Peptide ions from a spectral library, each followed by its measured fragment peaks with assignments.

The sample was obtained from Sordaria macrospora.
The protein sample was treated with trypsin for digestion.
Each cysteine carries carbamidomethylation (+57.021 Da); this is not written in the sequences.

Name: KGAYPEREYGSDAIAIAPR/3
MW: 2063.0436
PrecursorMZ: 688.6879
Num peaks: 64
169.0969 4 b2-NH3
175.1189 3 y1
190.0529 8
197.4269 3
240.1342 4 b3-NH3
255.1451 8 y2-NH3
272.1705 4 y2
319.0959 4
326.1794 4 y3-NH3
343.2078 6 y3
371.2399 3
375.2031 2
383.0916 2
392.2277 3 a4
418.1656 4
420.2245 6 b4
456.2924 11 y4
527.3293 28 y5
543.3237 5
640.4119 10 y6
656.8509 2
677.8013 4
683.0117 4 precursor-NH3³⁺
683.3495 10
710.3728 3
711.4518 20 y7
712.8275 4 b13²⁺
713.3229 8
715.4058 4
755.8657 4
769.8723 3
805.3892 3
822.9209 21 y15²⁺
823.4218 50
826.4714 2 y8
828.4909 2
829.4916 6
839.3184 2
904.4498 6 y16²⁺
904.9535 18
914.9156 3
934.3834 6
939.9636 6 y17²⁺
940.4714 24
957.5270 2
958.5355 5
959.9842 2
968.4908 18 y18²⁺
968.9827 100
969.4709 14
970.5255 6 y10
973.9675 4
1133.5945 2 y11
1134.5786 2
1187.6437 3
1225.4999 3
1229.7202 2
1336.5674 4 b12-NH3
1353.5917 13 b12
1376.7113 19
1407.6129 3 b13-NH3
1425.6353 2
1608.7675 6 b15
1627.8137 3 y15-NH3
Match confidence: high

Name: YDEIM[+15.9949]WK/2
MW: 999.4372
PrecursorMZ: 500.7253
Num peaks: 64
70.0653 4
72.0813 8
74.0601 2
84.0446 2 immonium E-H2O
84.0812 3 immonium K-NH3
86.0968 19 immonium L/I
88.0397 1 immonium D
91.0545 2
102.0550 2 immonium E
110.0713 2
119.0490 3
120.0807 6
129.1022 5 y1-H2O
130.0867 2 y1-NH3
136.0754 100 immonium Y
143.0812 5
147.0439 3
147.1127 4 y1
157.1335 2
175.1184 4
191.0844 5
197.1279 2
201.1242 2
207.1124 4
215.1389 2
219.0791 2
233.0917 13
242.1498 2
245.0757 3 internal DE
251.1020 17 a2
261.1260 2 internal IM[+15.9949]
279.0968 15 b2
301.7930 3
301.8380 2
306.1266 3 internal M[+15.9949]W-CO
315.1810 2 y2-H2O
317.1750 3
333.1911 14 y2
334.1227 1 internal M[+15.9949]W
358.1591 2 internal DEI
372.1572 4 internal EIM[+15.9949]-H2O
390.1701 3 internal EIM[+15.9949]
408.1397 3 b3
416.2292 5 y3-CH4SO
431.1880 1
473.3204 1
480.2266 12 y3
505.1973 3 internal DEIM[+15.9949]
529.3097 4 y4-CH4SO
537.3111 1
566.2927 3
588.3482 1
589.3494 4
593.3135 8 y4
640.3464 4
658.3552 11 y5-CH4SO
681.3136 2
704.3419 3 y5-H2O
722.3529 12 y5
759.3922 3
770.3829 2
773.3818 13 y6-CH4SO
782.3680 4
837.3801 15 y6
Match confidence: high

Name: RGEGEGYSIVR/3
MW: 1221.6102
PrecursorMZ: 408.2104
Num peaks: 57
86.0949 9 immonium L/I
91.0546 2
102.0551 10 immonium E
110.0715 2
119.0490 3
126.4538 1
129.1024 4
130.0497 5
131.0816 1
136.0759 100 immonium Y
142.0974 1
143.1176 2
155.1184 1
158.0918 1 y1-NH3
173.1285 11 internal SI-CO
175.1189 18 y1
187.0708 5 internal GE
193.0969 12 internal GY-CO
198.6066 2
201.1230 6 internal SI
214.1295 4 b2
221.0926 1 internal GY
251.1022 2 internal YS
257.1613 8 y2-NH3
269.1656 4
274.1870 29 y2
284.6248 1 b6-H2O²⁺
311.9443 2
315.1745 2 a3
343.1727 10 b3
352.1637 1
354.8865 2
372.2003 2 a4
382.1818 4 b4-H2O
387.2712 25 y3
400.1935 24 b4
456.2904 2 y4-H2O
457.2783 2 y4-NH3
474.3032 97 y4
484.2187 1
484.2865 2
501.2418 11 a5
529.2363 25 b5
537.3275 2
540.2519 1
558.2645 15 a6
568.2469 9 b6-H2O
586.2572 81 b6
619.3507 1 y5-H2O
637.3663 9 y5
676.3749 5 y6-H2O
694.3893 15 y6
721.3269 11 a7
731.3134 1 b7-H2O
749.3204 6 b7
818.3437 5 b8-H2O
836.3478 4 b8
Match confidence: high